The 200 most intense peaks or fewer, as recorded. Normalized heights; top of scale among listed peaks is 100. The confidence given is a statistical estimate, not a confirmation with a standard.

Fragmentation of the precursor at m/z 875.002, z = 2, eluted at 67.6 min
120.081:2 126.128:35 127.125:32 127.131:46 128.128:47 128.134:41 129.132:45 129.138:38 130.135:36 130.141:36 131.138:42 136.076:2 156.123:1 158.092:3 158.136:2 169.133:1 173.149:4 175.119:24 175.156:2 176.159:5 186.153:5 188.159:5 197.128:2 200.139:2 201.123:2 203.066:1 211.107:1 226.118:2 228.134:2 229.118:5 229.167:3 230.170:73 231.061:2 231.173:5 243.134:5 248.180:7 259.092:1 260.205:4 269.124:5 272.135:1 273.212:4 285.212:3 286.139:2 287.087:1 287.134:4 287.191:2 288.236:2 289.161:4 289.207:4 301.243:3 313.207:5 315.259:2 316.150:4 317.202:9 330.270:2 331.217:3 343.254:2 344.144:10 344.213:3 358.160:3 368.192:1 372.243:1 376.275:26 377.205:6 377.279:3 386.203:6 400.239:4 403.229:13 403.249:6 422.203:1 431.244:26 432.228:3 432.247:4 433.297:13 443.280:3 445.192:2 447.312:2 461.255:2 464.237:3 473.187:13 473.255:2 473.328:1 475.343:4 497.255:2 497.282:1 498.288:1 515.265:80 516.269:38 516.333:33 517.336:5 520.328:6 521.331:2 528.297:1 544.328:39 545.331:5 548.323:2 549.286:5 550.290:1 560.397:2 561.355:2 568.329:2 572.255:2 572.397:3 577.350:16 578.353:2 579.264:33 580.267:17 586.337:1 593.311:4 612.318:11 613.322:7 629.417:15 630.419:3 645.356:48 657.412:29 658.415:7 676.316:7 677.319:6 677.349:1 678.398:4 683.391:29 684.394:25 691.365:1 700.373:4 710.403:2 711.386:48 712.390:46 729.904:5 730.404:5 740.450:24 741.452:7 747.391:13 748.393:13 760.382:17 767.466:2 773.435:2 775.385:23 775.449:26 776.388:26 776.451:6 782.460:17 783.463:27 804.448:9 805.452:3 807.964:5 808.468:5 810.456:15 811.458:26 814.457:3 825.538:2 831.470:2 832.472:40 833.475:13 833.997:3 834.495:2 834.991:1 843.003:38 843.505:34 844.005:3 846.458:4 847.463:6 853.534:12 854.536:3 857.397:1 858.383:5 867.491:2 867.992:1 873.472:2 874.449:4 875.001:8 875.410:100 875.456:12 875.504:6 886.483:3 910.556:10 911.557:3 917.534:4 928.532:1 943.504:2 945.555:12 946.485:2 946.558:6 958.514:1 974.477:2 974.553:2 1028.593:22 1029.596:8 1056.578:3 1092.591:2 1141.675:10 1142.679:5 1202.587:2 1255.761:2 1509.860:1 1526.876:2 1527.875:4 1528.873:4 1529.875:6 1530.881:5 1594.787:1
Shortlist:
#1 [TMT6plex]-SNIIM[Oxidation]LGPTGSGK[TMT6plex]: 99%
Modifications: a TMT 6/10/11-plex tag on the N-terminus, oxidation on M5 and a TMT 6/10/11-plex tag on K13; Molecular formula: C70[13C]8H135N17[15N]2O23S; Calculated mass: 1747.9908 Da; Share of listed intensity explained: 50%; Backbone bonds with an ion: 12 of 12; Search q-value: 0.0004; Observed mass: 1747.989 Da; Residues the ladder does not order: none
Peak identities: 126.128: tag reporter | 127.125: tag reporter | 127.131: tag reporter | 128.128: tag reporter | 128.134: tag reporter | 129.132: tag reporter | 129.138: tag reporter | 130.135: tag reporter | 130.141: tag reporter | 131.138: tag reporter | 230.170: tag ion | 231.173: tag ion isotope | 289.207: a1 | 317.202: b1 | 376.275: y1 | 377.279: y1 isotope | 403.249: a2 | 431.244: b2 | 432.247: b2 isotope | 433.297: y2 | 516.333: a3 | 517.336: a3 isotope | 520.328: y3 | 521.331: y3 isotope | 544.328: b3 | 545.331: b3 isotope | 577.350: y4 | 578.353: y4 isotope | 629.417: a4 | 630.419: a4 isotope | 657.412: b4 | 658.415: b4 isotope | 678.398: y5 | 740.450: b5-64 | 741.452: b5-64 isotope | 775.449: y6 | 776.451: a5 | 804.448: b5 | 805.452: b5 isotope | 814.457: y7-18 | 832.472: y7 | 833.475: y7 isotope | 843.003: prec-64^2+ | 843.505: prec-64^2+ isotope | 844.005: prec-64^2+ 2nd isotope | 853.534: b6-64 | 854.536: b6-64 isotope | 875.001: prec^2+ | 875.504: prec^2+ isotope | 910.556: b7-64 | 911.557: b7-64 isotope | 917.534: b6 | 928.532: y8-17 | 945.555: y8 | 946.558: a7 | 974.553: b7 | 1028.593: y9-64 | 1029.596: y9-64 isotope | 1092.591: y9 | 1141.675: y10-64 | 1142.679: y10-64 isotope

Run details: The material is from Drosophila melanogaster. The study asks how the skeletal muscle proteome of Drosophila changes with age, as part of work on the ubiquitin-conjugating enzyme UBE2D/eff in proteostasis. Thoraces from young (1-week) and old (8-week) male w1118 flies (5 biological replicates each) were TMT-labelled, pooled and fractionated, so every run holds all samples. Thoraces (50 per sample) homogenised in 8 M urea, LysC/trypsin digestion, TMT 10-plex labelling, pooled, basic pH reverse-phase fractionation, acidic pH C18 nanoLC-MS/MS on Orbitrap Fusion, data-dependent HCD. Sample conditions: run type: fraction series; strain: w1118; material: thorax (skeletal muscle), male; mixed conditions: age 1 week and 8 weeks; fraction: 8. Digestion protease: trypsin. Instrument: Orbitrap Fusion (fragmentation by HCD).